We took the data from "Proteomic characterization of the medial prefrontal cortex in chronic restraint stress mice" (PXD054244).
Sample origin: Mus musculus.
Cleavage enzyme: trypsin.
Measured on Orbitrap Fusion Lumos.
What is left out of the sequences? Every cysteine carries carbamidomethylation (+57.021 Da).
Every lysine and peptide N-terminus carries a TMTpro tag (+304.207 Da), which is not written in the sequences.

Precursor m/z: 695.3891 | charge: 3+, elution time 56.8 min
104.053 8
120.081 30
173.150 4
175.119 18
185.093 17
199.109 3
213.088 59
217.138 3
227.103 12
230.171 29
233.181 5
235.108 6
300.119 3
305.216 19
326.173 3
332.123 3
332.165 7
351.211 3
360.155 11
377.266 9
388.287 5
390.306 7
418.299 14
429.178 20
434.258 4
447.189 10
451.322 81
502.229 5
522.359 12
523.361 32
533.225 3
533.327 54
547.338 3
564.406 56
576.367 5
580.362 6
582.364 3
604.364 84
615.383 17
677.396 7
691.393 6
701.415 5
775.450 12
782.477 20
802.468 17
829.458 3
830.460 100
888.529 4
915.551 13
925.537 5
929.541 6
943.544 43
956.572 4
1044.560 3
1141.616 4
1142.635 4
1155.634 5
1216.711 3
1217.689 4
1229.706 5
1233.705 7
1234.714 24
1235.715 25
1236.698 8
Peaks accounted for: [(451.322, "y1+ +K"), (564.406, "y2+ +L"), (782.477, "y4+ +SM"), (929.541, "y5+ +F"), (418.299, "b1+ +L"), (533.327, "b2+ +D"), (604.364, "b3+ +A"), (701.415, "b4+ +P"), (830.460, "b5+ +E"), (943.544, "b6+ +L"), (1155.634, "b8+ +PD"), (1236.698, "y8-H2O+"), (925.537, "b6-H2O+"), (390.306, "a1+"), (576.367, "a3+"), (802.468, "a5+"), (915.551, "a6+"), (185.093, "internal-PD-CO"), (199.109, "internal-PE-CO"), (213.088, "internal-PD"), (227.103, "internal-PE"), (235.108, "internal-FS"), (326.173, "internal-LPD"), (332.165, "internal-SML"), (360.155, "internal-PDF"), (447.189, "internal-PDFS"), (104.053, "imm(M)"), (120.081, "imm(F)"), (305.216, "tag ion")]
Potential peptides:
1. LDAPELPDFSMLK, probability 90%
Modifications: only the fixed ones | Chemical formula: C83[13C]14H156N16[15N]4O27S | Source protein: Vacuolar protein sorting-associated protein 33B (Vps33b, P59016) | Residues: 7-19 | Taxon: Mus musculus | Residues whose order the peaks leave open: P7-D8, S10-M11